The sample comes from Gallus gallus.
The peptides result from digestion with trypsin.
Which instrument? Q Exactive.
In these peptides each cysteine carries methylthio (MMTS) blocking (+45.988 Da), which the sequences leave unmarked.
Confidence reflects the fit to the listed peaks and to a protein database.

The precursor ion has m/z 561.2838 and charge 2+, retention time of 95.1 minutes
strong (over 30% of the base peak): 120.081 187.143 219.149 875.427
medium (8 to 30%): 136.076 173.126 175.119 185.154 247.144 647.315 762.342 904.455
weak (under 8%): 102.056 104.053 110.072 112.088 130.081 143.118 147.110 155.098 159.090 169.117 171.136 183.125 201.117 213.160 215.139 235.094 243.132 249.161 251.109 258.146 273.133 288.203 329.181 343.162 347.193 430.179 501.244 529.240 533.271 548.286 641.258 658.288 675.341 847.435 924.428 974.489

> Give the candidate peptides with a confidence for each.
1) FVLDNWEAK - very high

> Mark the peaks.
E immonium (102.06) | F immonium (120.08) | W immonium (159.09) | internal VL (213.16) | a2 (219.15) | b2 (247.14) | y3-H2O (329.18) | internal LDN (343.16) | y3 (347.19) | internal LDNW (529.24) | y4 (533.27) | y5 (647.32) | y6 (762.34) | y7 (875.43) | y8 (974.49)

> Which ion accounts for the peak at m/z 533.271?
The peak at m/z 533.271 is assigned to y4, which represents the last 4 residues (WEAK), charge 1+.